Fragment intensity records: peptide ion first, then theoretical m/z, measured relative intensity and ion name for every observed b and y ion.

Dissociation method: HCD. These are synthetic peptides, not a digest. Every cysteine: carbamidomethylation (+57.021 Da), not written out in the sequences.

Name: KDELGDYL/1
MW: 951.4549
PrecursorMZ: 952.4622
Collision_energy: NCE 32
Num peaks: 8
244.129 400 b2
295.165 150 y2
373.172 350 b3
486.256 350 b4
543.277 240 b5
580.298 60 y5
658.304 999 b6
821.368 430 b7

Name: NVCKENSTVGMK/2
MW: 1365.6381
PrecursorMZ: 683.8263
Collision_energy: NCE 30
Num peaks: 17
147.113 160 y1
214.119 300 b2
278.153 100 y2
335.175 370 y3
374.149 200 b3
434.243 110 y4
535.291 60 y5
577.271 999 y10^2
622.323 110 y6
626.805 290 y11^2
631.287 90 b5
736.366 260 y7
865.408 559 y8
993.503 420 y9
1032.478 20 b9
1089.499 70 b10
1153.534 749 y10

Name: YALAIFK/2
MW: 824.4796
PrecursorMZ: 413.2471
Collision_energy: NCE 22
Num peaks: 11
147.113 50 y1
235.108 619 b2
294.181 200 y2
296.197 70 y5^2
348.192 70 b3
407.265 120 y3
419.229 40 b4
478.302 290 y4
532.313 20 b5
591.386 999 y5
662.424 430 y6